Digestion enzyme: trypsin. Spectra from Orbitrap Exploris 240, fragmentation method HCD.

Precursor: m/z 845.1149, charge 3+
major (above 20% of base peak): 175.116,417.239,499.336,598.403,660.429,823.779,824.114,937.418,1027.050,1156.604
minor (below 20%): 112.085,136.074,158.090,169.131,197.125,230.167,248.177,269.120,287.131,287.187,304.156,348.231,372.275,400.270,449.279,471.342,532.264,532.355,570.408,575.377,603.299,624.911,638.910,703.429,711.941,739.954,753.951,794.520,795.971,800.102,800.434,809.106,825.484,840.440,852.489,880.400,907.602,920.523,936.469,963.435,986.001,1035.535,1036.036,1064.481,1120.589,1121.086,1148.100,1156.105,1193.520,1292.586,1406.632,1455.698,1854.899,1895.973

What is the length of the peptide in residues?
20 residues long.

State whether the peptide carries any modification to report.
Yep: a TMT 6/10/11-plex tag on the N-terminus and oxidation on M13.

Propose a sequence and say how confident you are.
[+229.1629]-GLVVPVIRNVETM[+15.9949]NYADIER (99%)

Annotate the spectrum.
175.116	y1+
304.156	y2+
417.239	y3+
532.264	y4+
603.299	y5+
880.400	y7+
287.187	b1+
400.270	b2+
499.336	b3+
598.403	b4+
794.520	b6+
907.602	b7+
532.355	b8++
638.910	b10++
703.429	b11++
753.951	b12++
158.090	y1-NH3+
287.131	y2-NH3+
963.435	y8-CH4SO+
1064.481	y9-CH4SO+
1193.520	y10-CH4SO+
1292.586	y11-CH4SO+
1406.632	y12-CH4SO+
372.275	a2+
471.342	a3+
570.408	a4+
823.779	prec-CH4SO+++
112.085	immonium R-NH3
136.074	immonium Y
230.167	intact tag
824.114	prec-CH4SO+++ isotope

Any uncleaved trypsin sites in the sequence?
1, after R8.

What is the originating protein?
Dihydrolipoyllysine-residue succinyltransferase component of 2-oxoglutarate dehydrogenase complex, mitochondrial (Dlst, Q9D2G2), residues 327 to 346.

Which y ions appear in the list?
y1, y2, y3, y4, y5 and y7.